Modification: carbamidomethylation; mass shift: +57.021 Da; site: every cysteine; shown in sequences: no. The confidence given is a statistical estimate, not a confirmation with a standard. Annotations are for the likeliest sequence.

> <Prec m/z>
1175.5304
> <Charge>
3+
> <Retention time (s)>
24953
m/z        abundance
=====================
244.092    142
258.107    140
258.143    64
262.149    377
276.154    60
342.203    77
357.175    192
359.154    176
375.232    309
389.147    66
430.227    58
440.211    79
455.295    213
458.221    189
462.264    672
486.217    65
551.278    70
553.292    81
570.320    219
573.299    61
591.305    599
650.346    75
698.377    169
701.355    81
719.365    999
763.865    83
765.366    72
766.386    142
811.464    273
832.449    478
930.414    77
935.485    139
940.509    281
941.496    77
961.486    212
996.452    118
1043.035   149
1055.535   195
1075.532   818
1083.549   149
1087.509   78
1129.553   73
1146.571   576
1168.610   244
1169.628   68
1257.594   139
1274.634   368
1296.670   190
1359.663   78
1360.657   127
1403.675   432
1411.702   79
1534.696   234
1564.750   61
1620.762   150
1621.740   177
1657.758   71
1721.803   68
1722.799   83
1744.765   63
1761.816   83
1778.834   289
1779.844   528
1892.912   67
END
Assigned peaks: y2 262.149, y3 375.232, y4 462.264, y5 591.305, y6 719.365, y7 832.449, y8 961.486, y9 1075.532, y10 1146.571, y11 1274.634, y12 1403.675, y13 1534.696, b4 455.295, b5 570.320, b6 698.377, b7 811.464, b8 940.509, b9 1055.535, b10 1168.610, b11 1296.670, b12 1411.702, b13++ 763.865, b14 1657.758, b16++ 930.414, y5-H2O 573.299, y6-H2O 701.355, y10-NH3 1129.553, y11-NH3 1257.594, b5-NH3 553.292, int DQ 244.092, int EQ 258.107, int IDQ 357.175, int MEQ 389.147, int IQES 458.221, int DQIE 486.217
Match: KVNIDQIEDLQDDMSDMMEQANEIQESLSR [99%]
Modifications: none
Molecular formula: C142H234N40O58S3
Intensity explained: 73%
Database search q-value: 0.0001
Source protein: Charged multivesicular body protein 5 (TRIADDRAFT_64290, B3S8N7)
Neutral mass: 3523.569 Da
Residues whose order the peaks leave open: K1-I4, S15-D16, S29-R30

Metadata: Material from Trichoplax sp. H2 was analysed. Recorded for this sample: material: whole animals. The enzyme used for digestion was trypsin. How were the spectra acquired? On Q Exactive, using HCD.